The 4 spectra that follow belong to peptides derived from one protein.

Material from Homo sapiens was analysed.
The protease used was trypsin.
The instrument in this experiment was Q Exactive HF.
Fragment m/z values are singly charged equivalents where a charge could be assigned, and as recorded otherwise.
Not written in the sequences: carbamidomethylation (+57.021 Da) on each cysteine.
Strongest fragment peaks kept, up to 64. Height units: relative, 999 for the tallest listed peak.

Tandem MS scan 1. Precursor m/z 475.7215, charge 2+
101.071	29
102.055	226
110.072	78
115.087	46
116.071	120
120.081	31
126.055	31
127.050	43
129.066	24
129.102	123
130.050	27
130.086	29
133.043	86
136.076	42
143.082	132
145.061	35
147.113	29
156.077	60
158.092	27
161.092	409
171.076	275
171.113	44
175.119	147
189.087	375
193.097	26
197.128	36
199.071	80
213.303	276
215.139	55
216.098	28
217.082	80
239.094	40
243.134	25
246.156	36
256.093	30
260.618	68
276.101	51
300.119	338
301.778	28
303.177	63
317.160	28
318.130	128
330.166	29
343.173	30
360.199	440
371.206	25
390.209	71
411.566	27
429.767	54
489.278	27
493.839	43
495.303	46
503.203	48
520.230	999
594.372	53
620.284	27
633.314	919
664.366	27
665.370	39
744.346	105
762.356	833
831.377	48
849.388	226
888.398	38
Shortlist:
1. TSELCGGAR (confidence 99%)
Ions assigned: 175.119 y1 +R, 246.156 y2 +A, 303.177 y3 +G, 360.199 y4 +G, 520.230 y5 +C, 260.618 y5(2+), 633.314 y6 +L, 317.160 y6(2+), 762.356 y7 +E, 849.388 y8 +S, 189.087 b2 +TS, 318.130 b3 +E, 158.092 y1-NH3, 343.173 y4-NH3, 503.203 y5-NH3, 744.346 y7-H2O, 831.377 y8-H2O, 171.076 b2-H2O, 300.119 b3-H2O, 161.092 a2, 101.071 int(GA-CO), 129.066 int(GA), 199.071 int(SE-H2O), 215.139 int(EL-CO), 217.082 int(SE), 243.134 int(EL), 330.166 int(SEL), 102.055 imm. E, 133.043 imm. C(cam)

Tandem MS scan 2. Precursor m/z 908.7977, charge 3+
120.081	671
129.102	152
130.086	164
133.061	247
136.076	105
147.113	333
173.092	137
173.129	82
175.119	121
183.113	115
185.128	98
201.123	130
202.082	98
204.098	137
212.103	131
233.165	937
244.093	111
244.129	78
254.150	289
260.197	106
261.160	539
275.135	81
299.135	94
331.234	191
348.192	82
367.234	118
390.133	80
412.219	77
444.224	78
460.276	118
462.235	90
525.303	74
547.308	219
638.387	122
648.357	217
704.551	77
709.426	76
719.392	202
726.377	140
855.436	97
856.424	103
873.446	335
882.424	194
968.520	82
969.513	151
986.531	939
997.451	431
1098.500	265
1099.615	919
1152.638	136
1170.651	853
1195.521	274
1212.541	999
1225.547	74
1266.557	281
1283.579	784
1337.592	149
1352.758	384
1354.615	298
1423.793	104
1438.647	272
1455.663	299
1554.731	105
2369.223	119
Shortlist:
1. FISNPNSIILAVTAANTDM(+31.99)ATSEALK (confidence 90%)
Ions assigned: 147.113 y1 +K, 260.197 y2 +L, 331.234 y3 +A, 460.276 y4 +E, 547.308 y5 +S, 648.357 y6 +T, 719.392 y7 +A, 882.424 y8 +M(+31.99), 997.451 y9 +D, 1098.500 y10 +T, 1212.541 y11 +N, 1283.579 y12 +A, 1354.615 y13 +A, 1455.663 y14 +T, 1554.731 y15 +V, 261.160 b2 +FI, 348.192 b3 +S, 462.235 b4 +N, 873.446 b8, 986.531 b9 +I, 1099.615 b10 +L, 1170.651 b11 +A, 129.102 y1-H2O, 130.086 y1-NH3, 1195.521 y11-NH3, 1266.557 y12-NH3, 1337.592 y13-NH3, 1438.647 y14-NH3, 444.224 b4-H2O, 855.436 b8-H2O, 856.424 b8-NH3, 968.520 b9-H2O, 969.513 b9-NH3, 1152.638 b11-H2O, 1352.758 b13-H2O, 1423.793 b14-H2O, 233.165 a2, 173.092 int(TA), 173.129 int(IS-CO), 183.113 int(IS-H2O), 185.128 int(LA), 201.123 int(IS), 202.082 int(SN), 212.103 int(NP), 244.129 int(TAA), 299.135 int(SNP), 412.219 int(ISNP), 525.303 int(PNSII), 638.387 int(PNSIIL), 120.081 imm. F

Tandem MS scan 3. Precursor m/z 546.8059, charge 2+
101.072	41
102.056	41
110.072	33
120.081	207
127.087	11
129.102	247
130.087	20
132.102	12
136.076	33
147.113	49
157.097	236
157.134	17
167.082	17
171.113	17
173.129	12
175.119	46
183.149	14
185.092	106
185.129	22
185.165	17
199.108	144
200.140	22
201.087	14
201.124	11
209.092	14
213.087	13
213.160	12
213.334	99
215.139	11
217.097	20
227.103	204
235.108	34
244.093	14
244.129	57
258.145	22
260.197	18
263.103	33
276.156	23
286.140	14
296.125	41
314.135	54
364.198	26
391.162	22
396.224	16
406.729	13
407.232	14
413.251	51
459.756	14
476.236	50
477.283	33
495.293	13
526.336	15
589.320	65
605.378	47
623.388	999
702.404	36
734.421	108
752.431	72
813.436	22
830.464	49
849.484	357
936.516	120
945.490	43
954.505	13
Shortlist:
1. GVSPEPIH(+15.99)LK (confidence 90%)
Ions assigned: 147.113 y1 +K, 260.197 y2 +L, 413.251 y3 +H(+15.99), 526.336 y4 +I, 623.388 y5 +P, 752.431 y6 +E, 849.484 y7 +P, 936.516 y8 +S, 157.097 b2 +GV, 244.129 b3 +S, 130.087 y1-NH3, 396.224 y3-NH3, 734.421 y6-H2O, 459.756 y8-H2O(2+), 129.102 a2, 167.082 int(SP-H2O), 185.092 int(SP), 199.108 int(PE-CO), 209.092 int(PE-H2O), 227.103 int(PE), 296.125 int(SPE-H2O), 314.135 int(SPE), 364.198 int(PIH(+15.99)), 477.283 int(PIH(+15.99)L), 102.056 imm. E, 110.072 imm. H

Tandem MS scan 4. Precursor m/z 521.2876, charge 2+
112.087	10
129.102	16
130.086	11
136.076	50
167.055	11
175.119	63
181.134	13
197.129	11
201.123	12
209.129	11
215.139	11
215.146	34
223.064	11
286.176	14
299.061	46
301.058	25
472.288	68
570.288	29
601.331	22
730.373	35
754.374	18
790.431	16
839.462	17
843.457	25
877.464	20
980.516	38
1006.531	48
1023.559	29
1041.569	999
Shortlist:
1. (+42.01)-RLEEPSLR (confidence 85%)
2. another sequence or form (confidence 15%)
Ions assigned: 175.119 y1 +R, 472.288 y4 +PSL, 601.331 y5 +E, 730.373 y6 +E, 843.457 y7 +L, 570.288 b4, 754.374 b6 +PS, 1041.569 precursor, 112.087 imm. R-NH3

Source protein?
Dynamin-1-like protein (DNM1L, O00429).

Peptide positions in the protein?
GVSPEPIHLK (124-133), FISNPNSIILAVTAANTDMATSEALK (173-198), TSELCGGAR (357-365), RLEEPSLR (423-430).

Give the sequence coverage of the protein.
Together they cover 53 out of 736 residues (7%).